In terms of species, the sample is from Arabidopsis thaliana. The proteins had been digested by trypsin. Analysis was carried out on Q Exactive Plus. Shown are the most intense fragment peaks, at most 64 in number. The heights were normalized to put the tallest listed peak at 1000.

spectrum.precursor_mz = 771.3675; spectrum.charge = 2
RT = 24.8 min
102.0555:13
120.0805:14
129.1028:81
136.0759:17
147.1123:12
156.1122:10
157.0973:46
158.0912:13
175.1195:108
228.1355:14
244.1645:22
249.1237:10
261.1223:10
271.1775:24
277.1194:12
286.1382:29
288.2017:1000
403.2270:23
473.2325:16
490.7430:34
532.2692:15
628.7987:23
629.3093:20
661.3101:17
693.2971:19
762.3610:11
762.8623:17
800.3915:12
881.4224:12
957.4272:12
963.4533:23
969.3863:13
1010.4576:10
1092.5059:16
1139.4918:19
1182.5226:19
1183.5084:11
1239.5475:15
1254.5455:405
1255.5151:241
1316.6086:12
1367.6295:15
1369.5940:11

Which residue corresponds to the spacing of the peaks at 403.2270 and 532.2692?
It works out to 129.0422, which fits glutamate (E) (residue mass 129.0426).

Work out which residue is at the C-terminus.
Arginine, symbol R.

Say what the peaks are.
175.12 [y1 +R], 288.20 [y2 +L], 403.23 [y3 +D], 532.27 [y4 +E], 661.31 [y5 +E], 490.74 [y7²⁺ +YR], 628.80 [y9²⁺ +FE], 157.10 [b2 +GV], 286.14 [b3 +E], 881.42 [b7], 1010.46 [b8 +E], 1139.49 [b9 +E], 1254.55 [b10 +D], 1367.63 [b11 +L], 158.09 [y1-NH3], 271.18 [y2-NH3], 800.39 [y6-NH3], 963.45 [y7-NH3], 1092.51 [y8-NH3], 1239.55 [y9-NH3], 129.10 [a2], 762.36 [precursor-H2O²⁺], 762.86 [precursor-NH3²⁺], 249.12 [EF-CO internal], 277.12 [EF internal], 102.06 [imm. E], 120.08 [imm. F], 136.08 [imm. Y]

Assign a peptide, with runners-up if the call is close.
{"GVEFEYREEDLR": 0.99}

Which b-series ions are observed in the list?
b2, b3, b7, b8, b9, b10 and b11.